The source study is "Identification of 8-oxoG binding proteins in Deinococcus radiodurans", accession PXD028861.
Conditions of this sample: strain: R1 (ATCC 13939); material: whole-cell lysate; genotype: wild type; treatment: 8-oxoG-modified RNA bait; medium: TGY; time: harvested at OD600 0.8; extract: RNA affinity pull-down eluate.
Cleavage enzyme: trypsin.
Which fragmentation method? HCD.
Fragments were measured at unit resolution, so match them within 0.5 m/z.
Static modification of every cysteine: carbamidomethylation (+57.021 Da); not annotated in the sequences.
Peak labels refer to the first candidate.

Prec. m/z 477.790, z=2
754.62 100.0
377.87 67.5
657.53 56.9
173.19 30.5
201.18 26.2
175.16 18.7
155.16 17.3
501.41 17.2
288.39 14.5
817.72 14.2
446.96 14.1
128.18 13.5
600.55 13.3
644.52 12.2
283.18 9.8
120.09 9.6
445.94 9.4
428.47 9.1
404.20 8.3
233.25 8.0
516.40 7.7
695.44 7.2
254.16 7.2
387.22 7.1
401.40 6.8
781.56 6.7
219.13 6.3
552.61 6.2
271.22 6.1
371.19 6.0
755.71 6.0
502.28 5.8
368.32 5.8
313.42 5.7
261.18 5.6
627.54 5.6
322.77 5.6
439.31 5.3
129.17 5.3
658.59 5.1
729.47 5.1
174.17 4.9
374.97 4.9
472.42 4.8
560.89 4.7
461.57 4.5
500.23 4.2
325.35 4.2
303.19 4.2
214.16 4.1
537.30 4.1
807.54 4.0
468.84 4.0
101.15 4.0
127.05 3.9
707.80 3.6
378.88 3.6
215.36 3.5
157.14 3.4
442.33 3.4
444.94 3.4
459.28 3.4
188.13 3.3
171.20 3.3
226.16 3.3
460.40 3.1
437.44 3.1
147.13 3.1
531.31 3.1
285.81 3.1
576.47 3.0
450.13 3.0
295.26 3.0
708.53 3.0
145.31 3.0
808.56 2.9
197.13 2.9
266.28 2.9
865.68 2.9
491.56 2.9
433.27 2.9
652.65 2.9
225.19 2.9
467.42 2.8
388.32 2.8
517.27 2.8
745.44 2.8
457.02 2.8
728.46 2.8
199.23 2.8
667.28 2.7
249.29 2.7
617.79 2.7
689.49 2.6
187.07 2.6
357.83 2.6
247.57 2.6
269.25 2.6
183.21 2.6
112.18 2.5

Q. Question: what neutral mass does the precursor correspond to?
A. Evaluating 2 × (m/z − 1.00728) gives 953.565 Da.

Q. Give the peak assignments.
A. 175.16: y1, 288.39: y2, 501.41: y4, 600.55: y5, 657.53: y6, 754.62: y7, 377.87: y7 2+, 428.47: y8 2+, 201.18: b2, 183.21: b2-H2O, 173.19: a2, 502.28: y4 isotope, 658.59: y6 isotope, 755.71: y7 isotope

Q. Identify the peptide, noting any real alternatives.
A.
1. VTPGVNVLR	confident, 99%

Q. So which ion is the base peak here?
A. m/z 754.62 is identified as y7, representing the last 7 residues (PGVNVLR), charge 1+.